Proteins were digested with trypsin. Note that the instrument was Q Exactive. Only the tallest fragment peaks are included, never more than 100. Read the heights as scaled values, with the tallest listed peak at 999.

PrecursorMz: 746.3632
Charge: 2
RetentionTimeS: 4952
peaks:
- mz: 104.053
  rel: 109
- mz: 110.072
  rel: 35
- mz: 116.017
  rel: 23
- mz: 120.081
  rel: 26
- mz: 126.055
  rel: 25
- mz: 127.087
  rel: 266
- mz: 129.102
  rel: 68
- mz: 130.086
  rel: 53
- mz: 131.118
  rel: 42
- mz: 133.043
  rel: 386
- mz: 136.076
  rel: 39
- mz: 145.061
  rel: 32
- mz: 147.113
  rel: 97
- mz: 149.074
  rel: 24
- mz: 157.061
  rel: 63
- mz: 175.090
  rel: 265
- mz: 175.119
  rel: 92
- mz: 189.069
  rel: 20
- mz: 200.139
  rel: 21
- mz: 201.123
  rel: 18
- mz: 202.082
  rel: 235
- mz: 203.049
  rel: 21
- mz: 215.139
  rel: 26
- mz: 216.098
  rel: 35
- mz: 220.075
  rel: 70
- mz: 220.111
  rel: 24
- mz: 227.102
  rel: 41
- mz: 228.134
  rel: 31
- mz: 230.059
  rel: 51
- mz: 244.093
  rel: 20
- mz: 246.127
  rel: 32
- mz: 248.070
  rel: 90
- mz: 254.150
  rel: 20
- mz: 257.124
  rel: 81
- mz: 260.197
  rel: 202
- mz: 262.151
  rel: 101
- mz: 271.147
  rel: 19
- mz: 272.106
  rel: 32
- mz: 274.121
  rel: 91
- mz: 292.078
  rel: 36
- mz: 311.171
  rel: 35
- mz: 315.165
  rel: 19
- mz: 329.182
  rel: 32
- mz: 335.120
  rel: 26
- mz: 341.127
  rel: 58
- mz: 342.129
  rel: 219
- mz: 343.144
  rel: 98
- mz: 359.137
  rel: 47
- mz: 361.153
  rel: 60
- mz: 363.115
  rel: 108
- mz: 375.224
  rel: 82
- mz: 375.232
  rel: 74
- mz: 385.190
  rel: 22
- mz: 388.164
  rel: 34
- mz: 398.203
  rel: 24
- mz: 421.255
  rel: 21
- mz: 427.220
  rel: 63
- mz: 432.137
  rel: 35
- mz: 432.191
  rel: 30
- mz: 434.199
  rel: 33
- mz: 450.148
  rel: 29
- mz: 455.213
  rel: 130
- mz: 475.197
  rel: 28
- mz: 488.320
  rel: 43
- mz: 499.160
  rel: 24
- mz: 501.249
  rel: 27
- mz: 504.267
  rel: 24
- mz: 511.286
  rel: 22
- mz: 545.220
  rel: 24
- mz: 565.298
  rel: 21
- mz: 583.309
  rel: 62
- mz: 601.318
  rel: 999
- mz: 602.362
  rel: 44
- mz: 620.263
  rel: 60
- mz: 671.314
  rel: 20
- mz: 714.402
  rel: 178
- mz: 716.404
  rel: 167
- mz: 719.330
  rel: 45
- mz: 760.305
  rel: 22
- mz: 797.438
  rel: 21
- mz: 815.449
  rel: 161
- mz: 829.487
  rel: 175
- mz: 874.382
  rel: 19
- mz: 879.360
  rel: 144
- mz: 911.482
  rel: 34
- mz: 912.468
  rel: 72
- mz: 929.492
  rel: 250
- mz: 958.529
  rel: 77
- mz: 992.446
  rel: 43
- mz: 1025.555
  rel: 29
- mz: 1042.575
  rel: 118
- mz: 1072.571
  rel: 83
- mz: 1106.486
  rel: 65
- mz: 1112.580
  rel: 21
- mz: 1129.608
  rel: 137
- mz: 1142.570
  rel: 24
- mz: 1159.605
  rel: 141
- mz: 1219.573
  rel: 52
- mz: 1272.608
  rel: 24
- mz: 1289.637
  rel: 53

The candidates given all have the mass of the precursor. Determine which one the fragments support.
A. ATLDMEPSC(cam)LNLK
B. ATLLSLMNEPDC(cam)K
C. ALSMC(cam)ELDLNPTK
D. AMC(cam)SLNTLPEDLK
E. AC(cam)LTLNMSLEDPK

Option D, AMC(cam)SLNTLPEDLK.

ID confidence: 0.99
Ion assignments: imm M at 104.053, y1-H2O at 129.102, y1-NH3 at 130.086, imm C(cam) at 133.043, y1 at 147.113, a2 at 175.090, int LN-CO at 200.139, int SL at 201.123, int TL at 215.139, int NT at 216.098, int C(cam)S-CO at 220.075, int PE at 227.102, int LN at 228.134, int C(cam)S-H2O at 230.059, int C(cam)S at 248.070, y2 at 260.197, int MC(cam) at 292.078, int LNT-H2O at 311.171, int SLN at 315.165, int LNT at 329.182, a3 at 335.120, int PED at 342.129, int C(cam)SL-H2O at 343.144, int C(cam)SL at 361.153, b3 at 363.115, y3 at 375.224, b4-H2O at 432.137, b4 at 450.148, int LPED at 455.213, int C(cam)SLN at 475.197, y4 at 504.267, b5-H2O at 545.220, y5-H2O at 583.309, y5 at 601.318, y6 at 714.402, b7-H2O at 760.305, y7-H2O at 797.438, y7 at 815.449, b8-NH3 at 874.382, y8-H2O at 911.482, y8-NH3 at 912.468, y8 at 929.492, y9-NH3 at 1025.555, y9 at 1042.575, y10-NH3 at 1112.580, y10 at 1129.608, y11-NH3 at 1272.608, y11 at 1289.637